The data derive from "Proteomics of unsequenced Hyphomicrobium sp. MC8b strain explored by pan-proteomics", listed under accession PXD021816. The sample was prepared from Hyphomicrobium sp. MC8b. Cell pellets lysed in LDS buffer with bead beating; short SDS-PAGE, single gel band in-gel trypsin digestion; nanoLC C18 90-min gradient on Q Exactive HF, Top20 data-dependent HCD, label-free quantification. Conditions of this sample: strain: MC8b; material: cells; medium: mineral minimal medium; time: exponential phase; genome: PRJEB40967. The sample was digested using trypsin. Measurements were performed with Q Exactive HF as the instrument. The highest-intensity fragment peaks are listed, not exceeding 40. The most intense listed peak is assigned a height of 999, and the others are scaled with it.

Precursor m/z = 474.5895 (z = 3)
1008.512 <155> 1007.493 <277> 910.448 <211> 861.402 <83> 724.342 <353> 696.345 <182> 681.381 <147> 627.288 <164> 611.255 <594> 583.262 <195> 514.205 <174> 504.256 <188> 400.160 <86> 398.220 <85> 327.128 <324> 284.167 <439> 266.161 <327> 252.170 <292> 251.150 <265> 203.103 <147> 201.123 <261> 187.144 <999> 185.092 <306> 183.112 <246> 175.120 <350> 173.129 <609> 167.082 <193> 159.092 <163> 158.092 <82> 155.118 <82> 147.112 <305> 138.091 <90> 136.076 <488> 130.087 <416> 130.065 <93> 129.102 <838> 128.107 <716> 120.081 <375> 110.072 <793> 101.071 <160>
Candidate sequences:
#1 LTSIPNDFHIHK | strong
Mods: none; Elemental formula: C65H100N18O18; Monoisotopic mass: 1420.7463 Da; Precursor mass error: +0.3 ppm; Matched intensity: 57%; Backbone bonds with an ion: 5 of 11; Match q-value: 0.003; Protein match: 2-oxoglutarate dehydrogenase E1 component (sucA, N0B956); Observed mass: 1420.747 Da; Stretches of unproven order: L1-I4, N6-D7, F8-I10
Ions assigned: 187.144 a2; 129.102 y1-H2O; 110.072 H immonium; 611.255 int PNDFH; 284.167 y2; 130.087 y1-NH3; 120.081 F immonium; 724.342 b7-NH3; 266.161 y2-H2O; 327.128 int PND; 147.112 y1; 1007.493 y8; 910.448 y7; 504.256 y8++; 514.205 int NDFH; 681.381 y5; 400.160 int DFH; 398.220 int FHI